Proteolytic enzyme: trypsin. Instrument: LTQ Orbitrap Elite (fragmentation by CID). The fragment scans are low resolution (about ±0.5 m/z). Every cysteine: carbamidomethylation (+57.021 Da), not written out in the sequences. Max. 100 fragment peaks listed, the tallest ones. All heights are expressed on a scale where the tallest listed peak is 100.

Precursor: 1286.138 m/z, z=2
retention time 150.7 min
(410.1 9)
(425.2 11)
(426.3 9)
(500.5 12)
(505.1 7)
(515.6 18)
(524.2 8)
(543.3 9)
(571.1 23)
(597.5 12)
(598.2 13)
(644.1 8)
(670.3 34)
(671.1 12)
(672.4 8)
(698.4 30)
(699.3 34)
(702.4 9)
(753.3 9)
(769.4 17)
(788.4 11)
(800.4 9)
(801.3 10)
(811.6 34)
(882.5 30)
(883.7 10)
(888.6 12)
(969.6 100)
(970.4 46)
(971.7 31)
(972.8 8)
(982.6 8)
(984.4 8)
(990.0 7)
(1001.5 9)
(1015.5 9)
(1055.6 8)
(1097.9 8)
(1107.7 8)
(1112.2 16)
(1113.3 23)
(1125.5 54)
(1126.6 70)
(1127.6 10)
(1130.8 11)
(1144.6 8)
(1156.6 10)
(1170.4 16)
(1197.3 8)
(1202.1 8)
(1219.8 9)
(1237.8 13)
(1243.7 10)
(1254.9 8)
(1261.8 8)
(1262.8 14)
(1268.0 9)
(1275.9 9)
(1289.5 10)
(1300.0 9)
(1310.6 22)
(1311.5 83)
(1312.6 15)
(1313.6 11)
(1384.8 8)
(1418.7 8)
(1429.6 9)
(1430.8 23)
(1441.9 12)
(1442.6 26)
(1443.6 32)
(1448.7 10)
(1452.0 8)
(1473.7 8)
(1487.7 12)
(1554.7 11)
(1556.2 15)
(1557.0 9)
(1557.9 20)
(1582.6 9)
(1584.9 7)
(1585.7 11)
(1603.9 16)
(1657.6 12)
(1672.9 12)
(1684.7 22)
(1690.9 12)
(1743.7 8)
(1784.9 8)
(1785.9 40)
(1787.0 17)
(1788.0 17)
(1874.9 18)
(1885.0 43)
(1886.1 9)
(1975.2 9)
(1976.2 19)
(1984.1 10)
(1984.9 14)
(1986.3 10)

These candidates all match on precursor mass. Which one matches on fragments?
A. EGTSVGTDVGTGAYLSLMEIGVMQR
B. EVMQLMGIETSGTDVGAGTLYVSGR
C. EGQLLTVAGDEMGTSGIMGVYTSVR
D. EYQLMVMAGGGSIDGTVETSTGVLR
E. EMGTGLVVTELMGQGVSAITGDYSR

Candidate E. Matched ions (b and y): 1 for A, 2 for B, 2 for C, 0 for D and 16 for E.

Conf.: 99%
Peak annotations: 425.2 = y(3); 597.5 = y(5); 698.4 = y(6); 811.6 = y(7); 882.5 = y(8); 969.6 = y(9); 1125.5 = y(11); 1310.6 = y(13); 1441.9 = y(14); 1554.7 = y(15); 1784.9 = y(17); 888.6 = b(9); 1130.8 = b(11); 1261.8 = b(12); 1107.7 = y(11)-H2O; 670.3 = b(7)-H2O; 769.4 = b(8)-H2O; 1243.7 = b(12)-H2O; 1584.9 = b(16)-H2O; 1585.7 = b(16)-NH3; 1672.9 = b(17)-NH3; 970.4 = y(9) isotope